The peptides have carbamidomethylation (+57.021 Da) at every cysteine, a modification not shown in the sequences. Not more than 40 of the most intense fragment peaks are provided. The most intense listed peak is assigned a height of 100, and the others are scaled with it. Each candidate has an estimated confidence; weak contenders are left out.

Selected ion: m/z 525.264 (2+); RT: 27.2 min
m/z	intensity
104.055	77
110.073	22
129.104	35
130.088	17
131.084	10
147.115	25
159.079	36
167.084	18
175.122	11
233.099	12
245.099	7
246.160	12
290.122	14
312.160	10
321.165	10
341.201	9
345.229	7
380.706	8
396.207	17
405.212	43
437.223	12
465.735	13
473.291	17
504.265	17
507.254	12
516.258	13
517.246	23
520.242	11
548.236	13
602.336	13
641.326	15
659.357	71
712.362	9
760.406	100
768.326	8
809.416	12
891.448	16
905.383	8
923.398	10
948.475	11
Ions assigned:
175.12  y1 +R
246.16  y2 +A
345.23  y3 +V
473.29  y4 +Q
602.34  y5 +E
659.36  y6 +G
760.41  y7 +T
380.71  y7(2+)
891.45  y8 +M
948.48  y9 +G
159.08  b2 +TG
290.12  b3 +M
437.22  y8-H2O(2+)
465.74  y9-H2O(2+)
131.08  a2
516.26  p-H2O(2+)
233.10  internal MT
104.06  immonium M
Best candidate: TGMTGEQVAR
ID confidence: firm, 99%
Theoretical neutral mass: 1048.4971 Da
Share of listed intensity explained: 56%
Measured neutral mass: 1048.513 Da

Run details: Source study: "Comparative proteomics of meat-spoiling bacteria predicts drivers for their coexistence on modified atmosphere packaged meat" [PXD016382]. Sample conditions: material: bacterial cells; medium: meat simulation medium; time: exponential growth phase. The enzyme used for digestion was trypsin. The fragmentation method was HCD, and the measurements were made on Q Exactive HF-X.